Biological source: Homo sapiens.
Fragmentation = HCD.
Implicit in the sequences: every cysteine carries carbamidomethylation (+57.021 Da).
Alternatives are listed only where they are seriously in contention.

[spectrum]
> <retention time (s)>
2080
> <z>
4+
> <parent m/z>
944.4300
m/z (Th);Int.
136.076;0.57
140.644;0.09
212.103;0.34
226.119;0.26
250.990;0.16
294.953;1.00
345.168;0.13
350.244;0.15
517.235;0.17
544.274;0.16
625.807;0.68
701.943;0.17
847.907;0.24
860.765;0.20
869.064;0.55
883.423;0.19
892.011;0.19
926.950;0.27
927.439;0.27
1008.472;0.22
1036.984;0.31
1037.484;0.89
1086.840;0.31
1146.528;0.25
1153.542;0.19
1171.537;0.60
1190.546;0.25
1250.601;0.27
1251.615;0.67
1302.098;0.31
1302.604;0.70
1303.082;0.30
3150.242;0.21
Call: AAYPNPGPSTSQPQSSMGYSATSQQPPQYSHQTHR isolated at M+1 (medium); alternatively AAYPNPGPSTSQPQ(deam)SSMGYSATSQQPPQYSHQTHR (very low)
The 1 Da shift has two readings: isotope or deamidation.
Peak annotations under the best match:
m/z 136.076: imm. Y
m/z 517.235: b5
m/z 625.807: y10 2+
m/z 847.907: y14 2+
m/z 883.423: y15 2+
m/z 926.950: y16 2+
m/z 1008.472: y17 2+
m/z 1036.984: y18 2+
m/z 1037.484: y18 2+ isotope
m/z 1153.542: y9
m/z 1171.537: b12
m/z 1250.601: y10
m/z 1251.615: y10 isotope
m/z 1302.098: y23 2+
m/z 1302.604: y23 2+ isotope